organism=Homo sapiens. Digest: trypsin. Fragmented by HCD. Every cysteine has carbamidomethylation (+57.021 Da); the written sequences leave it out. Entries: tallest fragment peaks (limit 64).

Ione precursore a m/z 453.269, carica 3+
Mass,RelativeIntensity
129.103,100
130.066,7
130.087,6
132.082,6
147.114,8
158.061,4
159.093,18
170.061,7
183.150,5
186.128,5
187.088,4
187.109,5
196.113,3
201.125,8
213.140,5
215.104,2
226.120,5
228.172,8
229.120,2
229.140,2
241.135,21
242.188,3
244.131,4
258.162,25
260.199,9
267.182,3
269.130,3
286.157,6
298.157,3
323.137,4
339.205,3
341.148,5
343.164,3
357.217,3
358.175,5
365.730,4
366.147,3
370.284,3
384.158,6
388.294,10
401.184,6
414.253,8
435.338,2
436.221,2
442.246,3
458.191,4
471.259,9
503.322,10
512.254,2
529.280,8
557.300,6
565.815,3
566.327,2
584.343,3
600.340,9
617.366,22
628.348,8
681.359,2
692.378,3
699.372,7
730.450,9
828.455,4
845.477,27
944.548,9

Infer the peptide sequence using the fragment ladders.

Precursor: m/z 453.269; charge: 3+; neutral mass: 1356.785 Da.

y ladder as read from the C-terminus, with water plus a proton (19.018) as the base:
y1 147.114: +128.096 = K
y2 260.199: +113.085 = L/I
y3 388.294: +128.095 = K
y4 503.322: +115.028 = D
y5 617.366: +114.044 = N
y6 730.450: +113.084 = L/I
y7 845.477: +115.027 = D
y8 944.548: +99.071 = V
End of the y ladder to MH+: 413.24 = residues left unassigned

We read the b series from the N-terminus, starting from a proton (1.007):
b2 228.172: +227.165 = a gap that may be K + V (this step gives no order)
b3 414.253: +186.081 = W
b5 628.348: +214.095 = a gap that may be D + V (this step gives no order)

Combined: [227.165]WVDLNDKLK. These steps give only the mass of each gap. I and L are not distinguished.

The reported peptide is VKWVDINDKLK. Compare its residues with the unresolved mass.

227.165: VK, 227.163 by calculation
Total: 1356.777 Da calculated, 1356.785 Da from the precursor.

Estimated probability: 0.99
Peak identities:
- y1, 147.114
- y2, 260.199
- y3, 388.294
- y4, 503.322
- y5, 617.366
- y6, 730.450
- y6²⁺, 365.730
- y7, 845.477
- y8, 944.548
- y9²⁺, 565.815
- b2, 228.172
- b3, 414.253
- b5, 628.348
- y1-H2O, 129.103
- y1-NH3, 130.087
- y2-H2O, 242.188
- y3-H2O, 370.284
- y5-NH3, 600.340
- y6-NH3²⁺, 357.217
- y7-NH3, 828.455
- y9-NH3²⁺, 557.300
- int. DIN, 343.164
- int. NDK, 358.175
- int. WVD, 401.184
- int. DIND, 458.191
- int. INDK, 471.259
- int. KWVD, 529.280
- immonium W, 159.093